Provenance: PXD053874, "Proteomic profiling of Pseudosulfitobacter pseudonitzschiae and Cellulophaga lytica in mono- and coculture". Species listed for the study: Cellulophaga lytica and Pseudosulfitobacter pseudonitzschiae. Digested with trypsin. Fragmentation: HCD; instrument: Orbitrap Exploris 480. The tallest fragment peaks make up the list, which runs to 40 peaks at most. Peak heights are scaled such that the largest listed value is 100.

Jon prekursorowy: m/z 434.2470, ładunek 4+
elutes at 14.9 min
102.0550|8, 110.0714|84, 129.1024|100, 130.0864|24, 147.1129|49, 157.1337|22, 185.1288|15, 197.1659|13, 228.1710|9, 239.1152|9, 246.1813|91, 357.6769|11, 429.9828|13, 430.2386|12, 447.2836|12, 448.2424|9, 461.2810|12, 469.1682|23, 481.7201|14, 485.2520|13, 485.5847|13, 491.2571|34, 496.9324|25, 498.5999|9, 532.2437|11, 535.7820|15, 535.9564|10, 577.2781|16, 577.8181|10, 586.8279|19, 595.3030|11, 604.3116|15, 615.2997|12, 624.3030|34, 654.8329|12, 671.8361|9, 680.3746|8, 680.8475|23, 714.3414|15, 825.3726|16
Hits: {"KLALTHSGLVHESDVK": "99%"}
Mods: none
Calculated mass: 1732.9472 Da
From protein: Large ribosomal subunit protein bL35 (rpmI, F0RHF6)
Protein positions: 38-53
Organism: Cellulophaga lytica
Precursor neutral mass: 1732.959 Da
Peak annotations:
m/z 147.11: y1+
m/z 246.18: y2+
m/z 448.24: y4+
m/z 577.28: y5+
m/z 714.34: y6+
m/z 357.68: y6++
m/z 535.78: y10++
m/z 604.31: y11++
m/z 654.83: y12++
m/z 535.96: y15+++
m/z 461.28: b9++
m/z 496.93: b14+++
m/z 129.10: y1-H2O+
m/z 130.09: y1-NH3+
m/z 228.17: y2-H2O+
m/z 595.30: y11-H2O++
m/z 429.98: parent-NH3++++
m/z 157.13: internal LA-CO
m/z 185.13: internal LA
m/z 239.12: internal TH
m/z 469.17: internal HESD
m/z 102.06: immonium E
m/z 110.07: immonium H